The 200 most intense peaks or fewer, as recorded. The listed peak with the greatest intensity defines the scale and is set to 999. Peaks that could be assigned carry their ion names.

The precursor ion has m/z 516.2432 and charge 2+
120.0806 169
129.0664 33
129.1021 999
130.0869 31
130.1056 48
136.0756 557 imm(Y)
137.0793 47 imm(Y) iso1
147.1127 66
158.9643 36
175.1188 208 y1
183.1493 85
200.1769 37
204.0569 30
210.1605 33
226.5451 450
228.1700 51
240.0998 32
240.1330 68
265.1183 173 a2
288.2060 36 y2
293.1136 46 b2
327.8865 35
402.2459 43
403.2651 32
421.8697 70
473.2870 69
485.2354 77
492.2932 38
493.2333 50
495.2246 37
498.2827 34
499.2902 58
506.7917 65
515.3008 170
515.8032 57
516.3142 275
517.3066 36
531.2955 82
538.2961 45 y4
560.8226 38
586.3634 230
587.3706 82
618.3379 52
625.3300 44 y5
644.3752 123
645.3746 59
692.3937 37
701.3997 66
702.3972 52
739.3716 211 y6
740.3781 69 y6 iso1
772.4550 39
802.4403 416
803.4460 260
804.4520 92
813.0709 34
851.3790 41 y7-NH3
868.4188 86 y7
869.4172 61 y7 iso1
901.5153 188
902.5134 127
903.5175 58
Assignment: YENSSYLR, very high, 99%
Formula: C45H66N12O16 | Theoretical neutral mass: 1030.4720 Da | Precursor mass error: -0.1 ppm | Bonds covered: 6 of 7 | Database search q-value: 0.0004 | Protein: Terpene cyclase/mutase family member (FOMPIDRAFT_1023482, S8FHP1) | Position in protein: 605-612 | Measured neutral mass: 1030.472 Da | Stretches of unproven order: S5-Y6

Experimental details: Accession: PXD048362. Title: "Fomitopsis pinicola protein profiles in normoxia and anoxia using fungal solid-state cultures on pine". The sample material stems from Fomitopsis pinicola. The sample was digested using trypsin. The experiment used Orbitrap Exploris 480 as its mass spectrometer.